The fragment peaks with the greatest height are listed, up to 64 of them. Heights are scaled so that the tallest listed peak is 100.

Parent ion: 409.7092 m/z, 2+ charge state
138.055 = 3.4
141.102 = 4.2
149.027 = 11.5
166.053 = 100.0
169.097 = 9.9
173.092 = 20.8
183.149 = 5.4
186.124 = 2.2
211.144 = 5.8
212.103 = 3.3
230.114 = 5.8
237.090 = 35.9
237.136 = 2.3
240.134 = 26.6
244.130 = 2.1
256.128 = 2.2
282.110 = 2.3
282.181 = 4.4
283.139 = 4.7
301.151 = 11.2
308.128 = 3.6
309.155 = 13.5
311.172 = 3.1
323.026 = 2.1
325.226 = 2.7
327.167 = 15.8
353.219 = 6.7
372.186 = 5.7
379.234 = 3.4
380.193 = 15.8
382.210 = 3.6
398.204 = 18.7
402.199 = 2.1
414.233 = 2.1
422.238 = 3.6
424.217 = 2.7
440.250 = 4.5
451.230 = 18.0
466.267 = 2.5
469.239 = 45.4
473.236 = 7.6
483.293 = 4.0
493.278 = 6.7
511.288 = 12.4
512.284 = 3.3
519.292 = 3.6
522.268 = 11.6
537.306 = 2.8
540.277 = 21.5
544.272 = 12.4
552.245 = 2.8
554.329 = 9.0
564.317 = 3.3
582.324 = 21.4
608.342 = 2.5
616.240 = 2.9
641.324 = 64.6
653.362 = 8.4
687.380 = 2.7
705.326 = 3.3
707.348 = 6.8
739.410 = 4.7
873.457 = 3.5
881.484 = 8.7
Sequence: IPAASAAAM[+15.9949] (confidence 99%)
PTMs: oxidation on M9 | Molecular formula: C34H59N9O12S | Theoretical neutral mass: 817.4004 Da | Explained intensity: 71% | Backbone bonds with an ion: 8 of 8 | From protein: Serine/arginine repetitive matrix protein 2 (SRRM2, Q9UQ35) | Residues: 2232-2240 | Order not fixed by the main ion series: none
Peak assignments: y1 at 166.053, y2-CH4SO at 173.092, a2 at 183.149, b2 at 211.144, internal AAS-H2O at 212.103, internal AAS at 230.114, y2 at 237.090, internal PAA at 240.134, y3-CH4SO at 244.130, b3 at 282.181, internal AASA at 301.151, y3 at 308.128, a4 at 325.226, internal PAAS at 327.167, b4 at 353.219, internal PAASA at 398.204, y5-CH4SO at 402.199, b5-H2O at 422.238, b5 at 440.250, internal PAASAA at 469.239, y6-CH4SO at 473.236, a6 at 483.293, b6-H2O at 493.278, b6 at 511.288, y7-CH4SO at 544.272, a7 at 554.329, b7-H2O at 564.317, b7 at 582.324, y8-CH4SO at 641.324, b8 at 653.362, y8 at 705.326

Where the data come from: Taxonomy: Homo sapiens. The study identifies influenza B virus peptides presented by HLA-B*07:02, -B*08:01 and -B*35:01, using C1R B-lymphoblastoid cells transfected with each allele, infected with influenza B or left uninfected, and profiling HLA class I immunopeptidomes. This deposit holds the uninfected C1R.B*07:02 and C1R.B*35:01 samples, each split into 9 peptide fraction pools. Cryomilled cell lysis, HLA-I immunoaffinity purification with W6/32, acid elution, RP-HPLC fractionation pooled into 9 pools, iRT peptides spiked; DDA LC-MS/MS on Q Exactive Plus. Experimental condition: strain: C1R.B*35:01; material: B-lymphoblastoid cells; genotype: transfected with HLA-B*35:01; treatment: uninfected; extract: HLA class I peptides immunopurified with W6/32 antibody; fraction: pool 9. There was no protease digestion in this experiment.